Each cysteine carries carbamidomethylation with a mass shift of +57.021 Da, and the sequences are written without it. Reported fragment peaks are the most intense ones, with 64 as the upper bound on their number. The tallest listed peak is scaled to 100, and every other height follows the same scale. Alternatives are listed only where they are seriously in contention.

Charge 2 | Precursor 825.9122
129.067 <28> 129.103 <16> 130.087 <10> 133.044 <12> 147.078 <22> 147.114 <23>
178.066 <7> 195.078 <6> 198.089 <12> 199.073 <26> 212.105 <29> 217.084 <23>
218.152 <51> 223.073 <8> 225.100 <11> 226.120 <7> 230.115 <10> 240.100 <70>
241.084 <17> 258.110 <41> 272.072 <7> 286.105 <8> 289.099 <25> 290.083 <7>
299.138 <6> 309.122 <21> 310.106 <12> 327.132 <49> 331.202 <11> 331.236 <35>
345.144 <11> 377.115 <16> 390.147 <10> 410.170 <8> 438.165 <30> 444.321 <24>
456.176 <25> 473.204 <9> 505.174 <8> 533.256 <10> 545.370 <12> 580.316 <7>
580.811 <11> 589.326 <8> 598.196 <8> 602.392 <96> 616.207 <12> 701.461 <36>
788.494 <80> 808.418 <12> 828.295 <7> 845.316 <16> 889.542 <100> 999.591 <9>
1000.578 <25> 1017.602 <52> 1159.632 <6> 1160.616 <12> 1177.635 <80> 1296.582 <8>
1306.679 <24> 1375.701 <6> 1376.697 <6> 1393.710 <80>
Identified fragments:
y1: 147.11
y2: 218.15
y3: 331.24
y4: 444.32
y5: 545.37
y6: 602.39
y7: 701.46
y8: 788.49
y9: 889.54
y10: 1017.60
y11: 1177.64
y11 2+: 589.33
y12: 1306.68
y13: 1393.71
b2: 258.11
b3: 345.14
y1-H2O: 129.10
y1-NH3: 130.09
y10-H2O: 999.59
y10-NH3: 1000.58
y11-H2O: 1159.63
y11-NH3: 1160.62
y11-H2O 2+: 580.32
y11-NH3 2+: 580.81
y13-H2O: 1375.70
b2-H2O: 240.10
b2-NH3: 241.08
b3-H2O: 327.13
b4-H2O: 456.18
b5-H2O: 616.21
b7-H2O: 845.32
a2: 230.12
int(SE-H2O): 199.07
int(SE): 217.08
int(EC-H2O): 272.07
int(CQ): 289.10
int(EC): 290.08
int(SEC): 377.12
int(CQT): 390.15
int(QSEC): 505.17
imm C(cam): 133.04
y13-H2O M+1: 1376.70
Best match: EQSECQTSVGTLLAK - 99%
PTMs: only the fixed ones; Calculated mass: 1649.7931 Da; Matched intensity: 81%; Backbone bonds with an ion: 13 of 14; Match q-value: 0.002; Cleavage: one end was not made by the enzyme

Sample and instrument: Proteins were proteolysed with trypsin. MS instrument: Orbitrap Fusion Lumos | fragmentation: HCD.